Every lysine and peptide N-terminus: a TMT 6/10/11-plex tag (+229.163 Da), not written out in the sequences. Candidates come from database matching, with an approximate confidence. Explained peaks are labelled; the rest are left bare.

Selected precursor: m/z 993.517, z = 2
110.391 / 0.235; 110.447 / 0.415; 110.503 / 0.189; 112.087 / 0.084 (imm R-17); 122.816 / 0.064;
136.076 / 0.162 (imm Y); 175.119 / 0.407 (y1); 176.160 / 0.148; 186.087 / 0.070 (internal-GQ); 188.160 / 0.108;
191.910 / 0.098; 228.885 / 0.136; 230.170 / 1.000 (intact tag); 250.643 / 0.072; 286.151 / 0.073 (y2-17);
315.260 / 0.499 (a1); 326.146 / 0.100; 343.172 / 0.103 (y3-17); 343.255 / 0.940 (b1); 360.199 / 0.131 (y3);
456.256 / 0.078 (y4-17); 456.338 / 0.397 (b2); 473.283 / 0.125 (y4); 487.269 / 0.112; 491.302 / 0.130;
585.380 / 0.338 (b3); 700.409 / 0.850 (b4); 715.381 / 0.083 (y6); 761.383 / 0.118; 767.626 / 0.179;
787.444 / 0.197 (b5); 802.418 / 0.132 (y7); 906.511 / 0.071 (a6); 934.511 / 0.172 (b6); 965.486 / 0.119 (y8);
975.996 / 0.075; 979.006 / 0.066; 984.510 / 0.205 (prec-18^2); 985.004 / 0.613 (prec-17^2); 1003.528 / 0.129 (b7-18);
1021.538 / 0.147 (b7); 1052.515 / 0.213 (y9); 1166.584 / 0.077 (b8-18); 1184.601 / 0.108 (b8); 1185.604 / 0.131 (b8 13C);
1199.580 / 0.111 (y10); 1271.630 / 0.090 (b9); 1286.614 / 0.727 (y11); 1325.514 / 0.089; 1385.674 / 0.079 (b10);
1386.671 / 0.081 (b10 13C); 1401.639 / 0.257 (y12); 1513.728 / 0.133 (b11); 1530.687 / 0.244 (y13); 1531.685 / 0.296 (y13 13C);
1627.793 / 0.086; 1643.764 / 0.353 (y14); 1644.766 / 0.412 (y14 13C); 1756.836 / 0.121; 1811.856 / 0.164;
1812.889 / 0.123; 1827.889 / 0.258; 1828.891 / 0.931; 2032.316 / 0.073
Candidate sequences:
1. LLEDSFSYSNQLGQR	99%
Modified residues: only the fixed ones | Formula: C84[13C]4H137N22[15N]O29 | Share of listed intensity explained: 72% | Bond coverage: 13 of 14 | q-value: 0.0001 | Measured neutral mass: 1985.019 Da

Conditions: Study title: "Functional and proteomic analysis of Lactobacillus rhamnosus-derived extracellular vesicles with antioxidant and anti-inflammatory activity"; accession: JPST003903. The sample originates from Lacticaseibacillus rhamnosus. Conditions of this sample: strain: BS-Pro-8 (KCTC 15876BP); material: bacterial vesicles (extracellular vesicles and cell-derived vesicles, pooled); method: TMT 6-plex, nano-LC C18, Orbitrap Exploris 480; tmt channels: extracellular vesicles and cell-derived vesicles. The enzyme used for digestion was trypsin. Peptide fragmentation: HCD.